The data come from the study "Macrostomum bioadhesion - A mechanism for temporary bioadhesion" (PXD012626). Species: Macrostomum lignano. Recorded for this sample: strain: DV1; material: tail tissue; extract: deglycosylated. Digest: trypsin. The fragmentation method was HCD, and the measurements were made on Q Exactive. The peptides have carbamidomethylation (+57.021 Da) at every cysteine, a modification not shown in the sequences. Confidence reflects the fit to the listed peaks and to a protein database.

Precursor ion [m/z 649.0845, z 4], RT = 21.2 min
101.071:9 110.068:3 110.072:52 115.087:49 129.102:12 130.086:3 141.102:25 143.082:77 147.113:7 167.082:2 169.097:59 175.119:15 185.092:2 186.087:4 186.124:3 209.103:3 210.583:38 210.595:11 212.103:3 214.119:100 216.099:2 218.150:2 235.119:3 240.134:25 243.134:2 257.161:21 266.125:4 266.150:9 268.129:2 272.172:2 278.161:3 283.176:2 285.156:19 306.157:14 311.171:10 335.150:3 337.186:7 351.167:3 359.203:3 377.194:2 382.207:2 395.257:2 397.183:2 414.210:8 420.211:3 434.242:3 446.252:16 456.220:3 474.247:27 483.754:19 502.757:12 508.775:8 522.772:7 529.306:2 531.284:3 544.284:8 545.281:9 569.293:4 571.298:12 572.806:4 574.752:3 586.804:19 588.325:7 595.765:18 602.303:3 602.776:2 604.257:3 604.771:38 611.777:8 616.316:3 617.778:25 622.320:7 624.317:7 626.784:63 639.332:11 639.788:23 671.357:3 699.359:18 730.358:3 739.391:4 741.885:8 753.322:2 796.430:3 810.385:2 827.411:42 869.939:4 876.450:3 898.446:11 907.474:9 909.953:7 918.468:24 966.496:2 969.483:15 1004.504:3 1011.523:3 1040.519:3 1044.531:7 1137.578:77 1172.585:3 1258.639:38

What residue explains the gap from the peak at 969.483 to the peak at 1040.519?
Gap: 71.036 | Match: alanine (A) | Residue mass: 71.037

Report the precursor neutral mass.
Neutral mass = 4 × (m/z − 1.00728) = 2592.309 Da.

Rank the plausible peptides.
AAAAPAPAHPPAPAHQPAAAPNANQQR - 0.99

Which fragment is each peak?
imm. Q = 101.071; imm. H = 110.072; a2 = 115.087; int(AP-CO) = 141.102; b2 = 143.082; int(AP) = 169.097; y1 = 175.119; int(NA) = 186.087; a3 = 186.124; int(AH) = 209.103; int(PN) = 212.103; b3 = 214.119; int(HP) = 235.119; int(AAP) = 240.134; a4 = 257.161; int(HQ) = 266.125; int(PAP) = 266.150; b4 = 285.156; int(PAH) = 306.157; int(AAAP) = 311.171; int(APAP) = 337.186; int(APAH) = 377.194; b5 = 382.207; int(PNAN) = 397.183; y7 2+ = 414.210; int(PPAPA) = 434.242; int(PAPAH) = 474.247; y4 = 545.281; y11 2+ = 569.293; int(PAPAHP) = 571.298; int(PAPAHQ) = 602.303; y5 = 616.316; y6 = 730.358; y7-NH3 = 810.385; y7 = 827.411; y17 2+ = 869.939; y8 = 898.446; y18-NH3 2+ = 909.953; y18 2+ = 918.468; y9 = 969.483; y10 = 1040.519; y11 = 1137.578

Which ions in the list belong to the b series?
b2, b3, b4 and b5.

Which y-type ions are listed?
y1, y4, y5, y6, y7, y8, y9, y10, y11, y17 and y18.

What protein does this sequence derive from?
Microtubule-associated protein RP/EB family member 1 (BOX15_Mlig033627g2, A0A267GS60), residues 199 to 225; the same sequence is also encoded elsewhere (other genes: 2).

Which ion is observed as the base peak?
At m/z 214.119 the ion is b3, which denotes the first 3 residues (AAA), charge 1+.